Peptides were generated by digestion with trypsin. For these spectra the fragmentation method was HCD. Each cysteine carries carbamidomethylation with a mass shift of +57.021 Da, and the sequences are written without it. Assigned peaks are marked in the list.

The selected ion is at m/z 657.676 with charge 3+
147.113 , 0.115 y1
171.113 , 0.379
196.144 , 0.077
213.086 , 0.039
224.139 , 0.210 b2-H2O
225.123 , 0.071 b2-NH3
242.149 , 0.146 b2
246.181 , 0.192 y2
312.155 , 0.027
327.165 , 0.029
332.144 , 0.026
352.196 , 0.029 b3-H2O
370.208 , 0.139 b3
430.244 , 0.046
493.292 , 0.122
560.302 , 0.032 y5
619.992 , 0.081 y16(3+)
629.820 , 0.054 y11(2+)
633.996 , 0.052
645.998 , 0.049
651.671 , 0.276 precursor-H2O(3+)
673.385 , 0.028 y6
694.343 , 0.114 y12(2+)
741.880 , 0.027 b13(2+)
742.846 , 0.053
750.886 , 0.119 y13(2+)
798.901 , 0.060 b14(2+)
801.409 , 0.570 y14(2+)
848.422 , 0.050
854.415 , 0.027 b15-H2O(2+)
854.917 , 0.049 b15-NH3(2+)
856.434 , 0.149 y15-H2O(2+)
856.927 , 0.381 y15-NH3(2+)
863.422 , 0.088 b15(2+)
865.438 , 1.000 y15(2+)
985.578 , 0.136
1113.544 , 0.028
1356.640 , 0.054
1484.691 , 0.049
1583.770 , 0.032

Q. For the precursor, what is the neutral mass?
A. It is 1970.006 Da, since (m/z − 1.00728) × 3 gives that value.

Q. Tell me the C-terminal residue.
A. K, lysine.

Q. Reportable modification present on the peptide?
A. Yes. To report: acetylation on the N-terminus.

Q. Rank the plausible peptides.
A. (ac)-AKQTLENERGELANEVK
How sure: 99%